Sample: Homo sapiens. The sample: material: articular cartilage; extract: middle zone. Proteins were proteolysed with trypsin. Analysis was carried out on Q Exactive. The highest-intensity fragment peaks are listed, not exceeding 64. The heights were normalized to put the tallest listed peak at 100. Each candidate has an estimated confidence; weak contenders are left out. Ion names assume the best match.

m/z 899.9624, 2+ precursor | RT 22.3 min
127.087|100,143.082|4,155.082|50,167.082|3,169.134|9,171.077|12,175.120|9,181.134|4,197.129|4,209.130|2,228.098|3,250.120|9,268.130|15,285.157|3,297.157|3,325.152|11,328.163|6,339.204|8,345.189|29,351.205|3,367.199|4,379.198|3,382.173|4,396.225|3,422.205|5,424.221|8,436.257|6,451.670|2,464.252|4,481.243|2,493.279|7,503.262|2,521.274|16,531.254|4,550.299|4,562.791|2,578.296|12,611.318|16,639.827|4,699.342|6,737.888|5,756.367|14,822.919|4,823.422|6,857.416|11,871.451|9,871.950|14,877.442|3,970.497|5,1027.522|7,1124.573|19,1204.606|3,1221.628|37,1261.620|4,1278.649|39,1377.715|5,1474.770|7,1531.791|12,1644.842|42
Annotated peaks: {"127.087": "a2", "143.082": "int P[Oxidation]G-CO", "155.082": "b2", "169.134": "int PV-CO", "171.077": "int P[Oxidation]G", "175.120": "y1", "197.129": "int PV", "250.120": "b3-H2O", "268.130": "b3", "297.157": "a4", "325.152": "b4", "328.163": "y3-NH3", "345.189": "y3", "351.205": "int PVGP", "367.199": "int P[Oxidation]GPV", "422.205": "b5", "424.221": "int P[Oxidation]GPVG", "464.252": "int PP[Oxidation]GPV", "493.279": "a6", "503.262": "b6-H2O", "521.274": "b6", "531.254": "y5", "550.299": "a7", "562.791": "y12^2", "578.296": "b7", "611.318": "y13^2", "639.827": "y14^2", "699.342": "y7", "737.888": "y16^2", "756.367": "y8", "822.919": "y18^2", "823.422": "y18^2 13C", "857.416": "y9", "871.451": "y19^2", "871.950": "y19^2 13C", "970.497": "y10", "1027.522": "y11", "1124.573": "y12", "1204.606": "y13-NH3", "1221.628": "y13", "1261.620": "y14-NH3", "1278.649": "y14", "1377.715": "y15", "1474.770": "y16", "1531.791": "y17", "1644.842": "y18"}
Candidate: GPP[Oxidation]GPVGPPGLTGPAGEP[Oxidation]GR [favoured, 75%] or something unlisted [outside chance, 25%]
Neutral mass: 1797.910 Da